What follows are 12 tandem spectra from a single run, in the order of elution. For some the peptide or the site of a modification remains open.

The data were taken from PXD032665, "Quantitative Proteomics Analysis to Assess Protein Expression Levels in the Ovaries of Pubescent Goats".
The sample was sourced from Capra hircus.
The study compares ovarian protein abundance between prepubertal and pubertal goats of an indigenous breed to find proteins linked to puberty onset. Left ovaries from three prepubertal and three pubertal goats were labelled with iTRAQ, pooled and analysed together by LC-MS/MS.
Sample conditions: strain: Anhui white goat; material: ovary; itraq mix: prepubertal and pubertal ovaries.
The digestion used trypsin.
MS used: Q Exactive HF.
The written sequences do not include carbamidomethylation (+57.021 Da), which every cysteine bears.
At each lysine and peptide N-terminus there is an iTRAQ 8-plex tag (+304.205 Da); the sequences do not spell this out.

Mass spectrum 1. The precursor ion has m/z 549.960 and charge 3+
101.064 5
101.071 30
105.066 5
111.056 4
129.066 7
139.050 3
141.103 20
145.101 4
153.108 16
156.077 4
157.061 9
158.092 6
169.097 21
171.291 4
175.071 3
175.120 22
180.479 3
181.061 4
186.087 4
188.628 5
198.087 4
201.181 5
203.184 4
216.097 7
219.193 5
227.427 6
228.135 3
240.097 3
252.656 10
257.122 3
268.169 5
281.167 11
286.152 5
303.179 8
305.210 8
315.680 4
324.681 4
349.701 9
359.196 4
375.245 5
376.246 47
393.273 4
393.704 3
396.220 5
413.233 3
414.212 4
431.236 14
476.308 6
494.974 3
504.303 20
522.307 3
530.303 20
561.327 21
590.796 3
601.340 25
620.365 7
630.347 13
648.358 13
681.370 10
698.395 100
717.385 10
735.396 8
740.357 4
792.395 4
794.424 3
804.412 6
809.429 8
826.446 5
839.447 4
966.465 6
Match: AQGSSSQPAVQQR
Estimated confidence: almost certain
Identified fragments: 101.071: imm Q | 141.103: int(PA-CO) | 157.061: int(SS-H2O) | 158.092: y1-NH3 | 169.097: int(PA) | 175.071: int(SS) | 175.120: y1 | 186.087: int(QG) | 198.087: int(SQ-H2O) | 216.097: int(SQ) | 228.135: int(VQ) | 257.122: int(QQ) | 286.152: y2-NH3 | 303.179: y2 | 305.210: intact tag | 349.701: y6++ | 376.246: b1 | 396.220: int(QPAV) | 414.212: y3-NH3 | 431.236: y3 | 476.308: a2 | 504.303: b2 | 530.303: y4 | 561.327: b3 | 601.340: y5 | 620.365: a4 | 630.347: b4-H2O | 648.358: b4 | 681.370: y6-NH3 | 698.395: y6 | 717.385: b5-H2O | 735.396: b5 | 804.412: b6-H2O | 809.429: y7-NH3 | 826.446: y7

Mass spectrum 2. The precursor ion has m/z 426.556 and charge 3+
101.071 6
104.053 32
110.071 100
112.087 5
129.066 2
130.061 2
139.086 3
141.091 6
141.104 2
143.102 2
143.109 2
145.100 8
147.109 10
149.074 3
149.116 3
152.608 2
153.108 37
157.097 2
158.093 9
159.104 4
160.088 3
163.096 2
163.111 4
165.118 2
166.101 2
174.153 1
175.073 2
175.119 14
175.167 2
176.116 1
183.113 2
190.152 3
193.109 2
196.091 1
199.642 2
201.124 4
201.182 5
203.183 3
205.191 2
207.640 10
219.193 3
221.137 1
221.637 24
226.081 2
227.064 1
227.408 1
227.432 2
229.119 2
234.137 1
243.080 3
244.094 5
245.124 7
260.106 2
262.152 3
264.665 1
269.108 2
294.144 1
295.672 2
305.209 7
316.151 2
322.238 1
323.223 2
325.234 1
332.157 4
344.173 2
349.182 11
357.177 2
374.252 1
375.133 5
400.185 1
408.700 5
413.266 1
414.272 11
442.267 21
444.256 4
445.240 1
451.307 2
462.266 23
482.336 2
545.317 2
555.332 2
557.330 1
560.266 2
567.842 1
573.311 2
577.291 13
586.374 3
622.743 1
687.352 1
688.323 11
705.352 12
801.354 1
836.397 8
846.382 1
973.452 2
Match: HMQDLSSR
Estimated confidence: almost certain
Identified fragments: 101.071: imm Q | 104.053: imm M | 110.071: imm H | 112.087: imm R-NH3 | 158.093: y1-NH3 | 175.073: int(SS) | 175.119: y1 | 183.113: int(LS-H2O) | 201.124: int(LS) | 221.637: b1++ | 229.119: int(DL) | 244.094: int(QD) | 245.124: y2-NH3 | 260.106: int(MQ) | 262.152: y2 | 316.151: int(DLS) | 332.157: y3-NH3 | 344.173: y6-H2O++ | 349.182: y3 | 357.177: int(QDL) | 375.133: int(MQD) | 400.185: b4-NH3++ | 408.700: b4++ | 414.272: a1 | 442.267: b1 | 444.256: y4-H2O | 445.240: y4-NH3 | 462.266: y4 | 545.317: a2 | 560.266: y5-NH3 | 573.311: b2 | 577.291: y5 | 688.323: y6-NH3 | 705.352: y6 | 836.397: y7

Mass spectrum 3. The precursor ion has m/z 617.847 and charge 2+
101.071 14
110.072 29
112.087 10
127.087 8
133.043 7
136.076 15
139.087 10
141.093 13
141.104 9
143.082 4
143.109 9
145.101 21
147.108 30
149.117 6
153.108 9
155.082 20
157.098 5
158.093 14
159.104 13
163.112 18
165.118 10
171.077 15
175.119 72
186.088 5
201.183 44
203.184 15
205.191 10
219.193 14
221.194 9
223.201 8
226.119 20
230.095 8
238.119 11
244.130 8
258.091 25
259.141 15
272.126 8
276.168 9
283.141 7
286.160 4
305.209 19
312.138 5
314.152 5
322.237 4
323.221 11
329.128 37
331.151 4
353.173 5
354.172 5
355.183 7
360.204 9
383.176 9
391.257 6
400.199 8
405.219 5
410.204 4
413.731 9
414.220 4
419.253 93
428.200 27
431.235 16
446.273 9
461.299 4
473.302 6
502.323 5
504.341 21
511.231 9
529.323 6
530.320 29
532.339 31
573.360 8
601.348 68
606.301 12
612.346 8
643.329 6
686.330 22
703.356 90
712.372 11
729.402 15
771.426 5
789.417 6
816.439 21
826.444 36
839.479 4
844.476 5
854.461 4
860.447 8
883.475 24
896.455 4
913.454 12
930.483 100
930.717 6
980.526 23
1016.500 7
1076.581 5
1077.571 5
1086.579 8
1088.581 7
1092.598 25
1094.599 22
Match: NIPCAVTR
Estimated confidence: almost certain
Identified fragments: 112.087: imm R-NH3 | 133.043: imm C(cam) | 158.093: y1-NH3 | 175.119: y1 | 259.141: y2-NH3 | 276.168: y2 | 305.209: intact tag | 329.128: int(PCA) | 391.257: a1 | 419.253: b1 | 446.273: y4 | 504.341: a2 | 532.339: b2 | 606.301: y5 | 686.330: y6-NH3 | 703.356: y6 | 771.426: b4-H2O | 789.417: b4 | 816.439: y7 | 860.447: b5

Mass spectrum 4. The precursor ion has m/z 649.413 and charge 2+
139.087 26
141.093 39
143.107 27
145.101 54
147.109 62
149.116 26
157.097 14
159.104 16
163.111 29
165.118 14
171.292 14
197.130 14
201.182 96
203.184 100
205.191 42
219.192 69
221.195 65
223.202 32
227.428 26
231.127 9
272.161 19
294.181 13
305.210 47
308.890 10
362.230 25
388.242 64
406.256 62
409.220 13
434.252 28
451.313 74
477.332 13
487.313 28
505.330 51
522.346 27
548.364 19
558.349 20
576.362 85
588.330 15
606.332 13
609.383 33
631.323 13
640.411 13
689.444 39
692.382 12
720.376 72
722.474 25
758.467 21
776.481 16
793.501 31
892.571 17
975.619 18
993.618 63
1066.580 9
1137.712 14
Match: TVALSAK
Estimated confidence: almost certain
Identified fragments: 305.210: intact tag | 388.242: y5-H2O++ | 406.256: b1 | 451.313: y1 | 477.332: a2 | 487.313: b2-H2O | 505.330: b2 | 522.346: y2 | 548.364: a3 | 558.349: b3-H2O | 576.362: b3 | 609.383: y3 | 640.411: precursor-H2O++ | 689.444: b4 | 722.474: y4 | 758.467: b5-H2O | 776.481: b5 | 793.501: y5 | 892.571: y6

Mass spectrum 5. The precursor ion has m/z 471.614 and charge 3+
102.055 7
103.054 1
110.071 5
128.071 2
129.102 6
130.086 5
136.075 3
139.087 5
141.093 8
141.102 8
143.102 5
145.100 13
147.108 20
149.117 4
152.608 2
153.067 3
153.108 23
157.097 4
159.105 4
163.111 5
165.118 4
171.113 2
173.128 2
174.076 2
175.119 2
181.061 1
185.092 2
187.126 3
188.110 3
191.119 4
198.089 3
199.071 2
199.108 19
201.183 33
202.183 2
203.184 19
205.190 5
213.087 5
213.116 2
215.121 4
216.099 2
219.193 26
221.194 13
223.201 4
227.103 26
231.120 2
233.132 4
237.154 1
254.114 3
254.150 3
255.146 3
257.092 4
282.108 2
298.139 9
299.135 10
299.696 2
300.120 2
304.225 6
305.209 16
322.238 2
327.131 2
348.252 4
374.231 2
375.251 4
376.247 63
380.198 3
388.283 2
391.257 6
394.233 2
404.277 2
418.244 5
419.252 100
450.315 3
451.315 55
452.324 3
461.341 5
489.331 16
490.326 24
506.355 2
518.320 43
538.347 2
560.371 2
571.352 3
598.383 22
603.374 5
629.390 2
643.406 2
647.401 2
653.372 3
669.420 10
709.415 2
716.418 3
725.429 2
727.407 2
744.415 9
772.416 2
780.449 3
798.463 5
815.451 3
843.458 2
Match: NVPEAFK
Estimated confidence: almost certain
Identified fragments: 102.055: imm E | 298.139: int(PEA) | 299.696: y2++ | 305.209: intact tag | 391.257: a1 | 419.252: b1 | 451.315: y1 | 490.326: a2 | 518.320: b2 | 598.383: y2 | 669.420: y3 | 716.418: a4 | 744.415: b4 | 780.449: y4-H2O | 798.463: y4 | 815.451: b5

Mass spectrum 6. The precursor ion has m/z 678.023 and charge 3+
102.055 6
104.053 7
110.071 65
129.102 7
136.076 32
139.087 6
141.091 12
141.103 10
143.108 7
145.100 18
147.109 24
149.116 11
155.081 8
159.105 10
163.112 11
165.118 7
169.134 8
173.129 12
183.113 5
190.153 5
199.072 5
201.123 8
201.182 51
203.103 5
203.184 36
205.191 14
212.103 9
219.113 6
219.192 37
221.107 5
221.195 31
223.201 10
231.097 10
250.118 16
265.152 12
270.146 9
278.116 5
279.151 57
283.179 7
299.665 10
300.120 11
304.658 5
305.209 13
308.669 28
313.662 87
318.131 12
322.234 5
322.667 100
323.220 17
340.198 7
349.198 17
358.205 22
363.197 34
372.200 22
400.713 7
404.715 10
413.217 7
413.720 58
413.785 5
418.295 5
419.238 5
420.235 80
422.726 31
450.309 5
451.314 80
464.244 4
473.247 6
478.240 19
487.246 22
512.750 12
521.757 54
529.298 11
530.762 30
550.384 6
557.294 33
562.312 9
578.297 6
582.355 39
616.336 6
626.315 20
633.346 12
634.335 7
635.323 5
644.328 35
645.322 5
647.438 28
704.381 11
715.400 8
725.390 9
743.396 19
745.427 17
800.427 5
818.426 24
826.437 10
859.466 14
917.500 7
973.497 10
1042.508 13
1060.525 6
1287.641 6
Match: DHSVTESLNYMK
Estimated confidence: almost certain
Identified fragments: 102.055: imm E | 104.053: imm M | 110.071: imm H | 136.076: imm Y | 173.129: int(VT-CO) | 183.113: int(VT-H2O) | 201.123: int(VT) | 203.103: int(TE-CO) | 231.097: int(TE) | 270.146: b2-H2O++ | 279.151: b2++ | 305.209: intact tag | 313.662: b3-H2O++ | 322.667: b3++ | 363.197: b4-H2O++ | 372.200: b4++ | 413.720: b5-H2O++ | 420.235: b1 | 422.726: b5++ | 451.314: y1 | 478.240: b6-H2O++ | 487.246: b6++ | 521.757: b7-H2O++ | 529.298: a2 | 530.762: b7++ | 557.294: b2 | 578.297: b8-H2O++ | 582.355: y2 | 616.336: a3 | 626.315: b3-H2O | 635.323: b9-H2O++ | 644.328: b3 | 715.400: a4 | 725.390: b4-H2O | 743.396: b4 | 745.427: y3 | 826.437: b5-H2O | 859.466: y4 | 973.497: b6 | 1042.508: b7-H2O | 1060.525: b7 | 1287.641: b9

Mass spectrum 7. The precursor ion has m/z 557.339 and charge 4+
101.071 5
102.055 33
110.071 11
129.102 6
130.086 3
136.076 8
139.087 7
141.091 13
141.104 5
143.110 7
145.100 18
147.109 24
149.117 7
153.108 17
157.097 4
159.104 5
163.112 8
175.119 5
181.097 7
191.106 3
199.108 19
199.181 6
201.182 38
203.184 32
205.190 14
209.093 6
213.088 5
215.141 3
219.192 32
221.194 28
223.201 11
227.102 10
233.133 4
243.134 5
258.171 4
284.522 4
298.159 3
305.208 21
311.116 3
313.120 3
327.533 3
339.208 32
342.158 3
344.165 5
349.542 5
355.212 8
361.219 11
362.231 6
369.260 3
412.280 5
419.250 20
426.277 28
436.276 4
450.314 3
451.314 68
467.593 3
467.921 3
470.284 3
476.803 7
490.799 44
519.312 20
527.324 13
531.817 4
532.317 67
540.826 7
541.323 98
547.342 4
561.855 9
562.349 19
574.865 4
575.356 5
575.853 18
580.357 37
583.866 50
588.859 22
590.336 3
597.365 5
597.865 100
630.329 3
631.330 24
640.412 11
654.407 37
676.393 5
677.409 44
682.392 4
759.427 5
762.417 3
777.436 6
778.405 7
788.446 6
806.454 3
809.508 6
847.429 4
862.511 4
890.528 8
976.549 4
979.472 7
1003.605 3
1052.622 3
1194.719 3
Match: NKETLIIEPEK
Estimated confidence: almost certain
Identified fragments: 102.055: imm E | 199.108: int(EP-CO) | 227.102: int(EP) | 243.134: int(IE) | 305.208: intact tag | 339.208: y3++ | 419.250: b1 | 426.277: b2++ | 451.314: y1 | 490.799: b3++ | 532.317: b4-H2O++ | 541.323: b4++ | 562.349: y2-H2O | 580.357: y2 | 588.859: b5-H2O++ | 597.865: b5++ | 654.407: b6++ | 677.409: y3 | 788.446: y4-H2O | 806.454: y4 | 1194.719: b5

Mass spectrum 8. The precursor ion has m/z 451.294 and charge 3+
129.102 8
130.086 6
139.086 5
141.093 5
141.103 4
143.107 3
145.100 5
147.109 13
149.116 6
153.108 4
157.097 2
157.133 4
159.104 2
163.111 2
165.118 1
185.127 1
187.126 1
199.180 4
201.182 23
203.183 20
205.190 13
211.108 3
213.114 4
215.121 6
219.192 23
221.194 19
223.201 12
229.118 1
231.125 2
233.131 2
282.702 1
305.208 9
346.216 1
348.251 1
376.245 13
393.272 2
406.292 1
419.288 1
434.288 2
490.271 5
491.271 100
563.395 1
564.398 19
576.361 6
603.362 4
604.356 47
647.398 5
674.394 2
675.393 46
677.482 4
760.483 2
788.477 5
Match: ADIALLK
Estimated confidence: more likely than not
Other contenders: ADIALIK, less likely
Identified fragments for the leading candidate: 157.133: int(IA-CO) | 185.127: int(IA) | 229.118: int(DI) | 282.702: y2++ | 305.208: intact tag | 348.251: a1 | 376.245: b1 | 434.288: y1-NH3 | 491.271: b2 | 564.398: y2 | 576.361: a3 | 604.356: b3 | 647.398: a4 | 675.393: b4 | 677.482: y3 | 760.483: a5 | 788.477: b5

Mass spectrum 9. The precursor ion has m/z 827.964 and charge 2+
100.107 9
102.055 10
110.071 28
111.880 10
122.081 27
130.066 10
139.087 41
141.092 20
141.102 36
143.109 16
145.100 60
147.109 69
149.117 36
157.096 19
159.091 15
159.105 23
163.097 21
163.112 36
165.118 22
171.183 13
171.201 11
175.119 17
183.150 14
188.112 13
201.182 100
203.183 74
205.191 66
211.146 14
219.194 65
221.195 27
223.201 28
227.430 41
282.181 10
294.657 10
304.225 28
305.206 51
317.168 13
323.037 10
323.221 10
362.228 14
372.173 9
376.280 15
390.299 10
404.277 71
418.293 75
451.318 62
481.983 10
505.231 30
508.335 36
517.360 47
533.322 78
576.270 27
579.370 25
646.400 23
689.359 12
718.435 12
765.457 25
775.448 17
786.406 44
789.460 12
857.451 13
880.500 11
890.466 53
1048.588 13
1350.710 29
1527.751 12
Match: VELEDWAGK
Estimated confidence: almost certain
Identified fragments: 102.055: imm E | 159.091: imm W | 372.173: int(ELE) | 376.280: a1 | 404.277: b1 | 451.318: y1 | 508.335: y2 | 533.322: b2 | 579.370: y3 | 646.400: b3 | 765.457: y4 | 775.448: b4 | 880.500: y5 | 890.466: b5

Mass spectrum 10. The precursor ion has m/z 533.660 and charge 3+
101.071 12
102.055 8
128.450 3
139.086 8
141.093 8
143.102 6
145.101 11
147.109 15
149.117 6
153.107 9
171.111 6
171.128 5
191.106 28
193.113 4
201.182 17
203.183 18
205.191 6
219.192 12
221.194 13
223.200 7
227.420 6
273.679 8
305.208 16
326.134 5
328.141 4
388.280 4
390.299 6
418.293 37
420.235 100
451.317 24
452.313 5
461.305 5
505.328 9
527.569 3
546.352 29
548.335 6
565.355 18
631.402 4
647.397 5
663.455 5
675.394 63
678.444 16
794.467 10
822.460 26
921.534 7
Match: LQEFVLNK
Estimated confidence: almost certain
Identified fragments: 101.071: imm Q | 102.055: imm E | 390.299: a1 | 418.293: b1 | 451.317: y1 | 546.352: b2 | 548.335: y2-NH3 | 565.355: y2 | 647.397: a3 | 675.394: b3 | 678.444: y3 | 794.467: a4 | 822.460: b4 | 921.534: b5

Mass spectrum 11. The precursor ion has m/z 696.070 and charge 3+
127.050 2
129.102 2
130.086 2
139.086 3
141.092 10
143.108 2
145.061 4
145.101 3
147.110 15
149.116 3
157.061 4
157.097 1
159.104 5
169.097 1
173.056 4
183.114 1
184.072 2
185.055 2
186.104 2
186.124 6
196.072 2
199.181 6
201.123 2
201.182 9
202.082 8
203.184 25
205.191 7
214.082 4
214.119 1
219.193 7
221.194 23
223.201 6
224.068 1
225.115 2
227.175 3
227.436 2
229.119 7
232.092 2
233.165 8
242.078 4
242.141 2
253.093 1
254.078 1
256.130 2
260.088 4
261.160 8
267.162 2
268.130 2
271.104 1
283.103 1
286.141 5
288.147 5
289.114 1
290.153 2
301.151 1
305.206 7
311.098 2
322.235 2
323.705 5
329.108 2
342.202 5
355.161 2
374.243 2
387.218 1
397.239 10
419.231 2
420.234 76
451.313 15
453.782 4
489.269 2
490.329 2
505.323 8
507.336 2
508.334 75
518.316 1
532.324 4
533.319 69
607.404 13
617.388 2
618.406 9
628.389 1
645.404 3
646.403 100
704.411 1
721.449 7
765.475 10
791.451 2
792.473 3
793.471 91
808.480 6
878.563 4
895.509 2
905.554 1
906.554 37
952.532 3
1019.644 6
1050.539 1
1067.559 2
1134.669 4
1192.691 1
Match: DIIFLLDGSSNVGK
Estimated confidence: almost certain
Identified fragments: 127.050: int(GS-H2O) | 129.102: int(VG-CO) | 145.061: int(GS) | 157.097: int(VG) | 173.056: int(DG) | 184.072: int(SN-H2O) | 186.124: int(NV-CO) | 199.181: int(II-CO) | 201.123: int(LD-CO) | 202.082: int(SN) | 214.082: int(GSS-H2O) | 214.119: int(NV) | 227.175: int(II) | 229.119: int(LD) | 232.092: int(GSS) | 233.165: int(IF-CO) | 242.078: int(DGS-H2O) | 260.088: int(DGS) | 261.160: int(IF) | 271.104: int(SSN-H2O) | 286.141: int(LDG) | 289.114: int(SSN) | 301.151: int(SNV) | 342.202: int(LLD) | 374.243: int(IIF) | 420.234: b1 | 451.313: y1 | 489.269: int(FLLD) | 490.329: y2-H2O | 505.323: a2 | 508.334: y2 | 533.319: b2 | 607.404: y3 | 618.406: a3 | 628.389: b3-H2O | 646.403: b3 | 704.411: y4-NH3 | 721.449: y4 | 765.475: a4 | 791.451: y5-NH3 | 793.471: b4 | 808.480: y5 | 878.563: a5 | 895.509: y6 | 906.554: b5 | 952.532: y7 | 1019.644: b6 | 1050.539: y8-NH3 | 1067.559: y8 | 1134.669: b7

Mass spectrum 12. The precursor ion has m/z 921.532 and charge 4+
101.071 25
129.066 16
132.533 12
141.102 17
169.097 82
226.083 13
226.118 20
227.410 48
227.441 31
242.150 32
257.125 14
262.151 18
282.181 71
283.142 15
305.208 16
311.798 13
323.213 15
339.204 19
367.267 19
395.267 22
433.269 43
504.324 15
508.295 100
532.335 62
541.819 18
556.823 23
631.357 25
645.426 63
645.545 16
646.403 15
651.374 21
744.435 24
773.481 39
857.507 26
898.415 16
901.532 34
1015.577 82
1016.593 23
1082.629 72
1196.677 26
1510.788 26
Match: QVIQQNPALLPALLQQLGQENPQLLQQISR
Estimated confidence: highly likely
Identified fragments: 101.071: imm Q | 141.102: int(PA-CO) | 169.097: int(PA) | 226.118: int(PQ) | 242.150: int(IQ) | 257.125: int(QQ) | 262.151: y2 | 282.181: int(PAL) | 283.142: int(NPA) | 339.204: int(PQL) | 395.267: int(PALL) | 433.269: b1 | 532.335: b2 | 541.819: y9++ | 631.357: y5 | 645.426: b3 | 744.435: y6 | 773.481: b4 | 857.507: y7 | 901.532: b5 | 1015.577: b6 | 1082.629: y9 | 1196.677: y10 | 1510.788: y13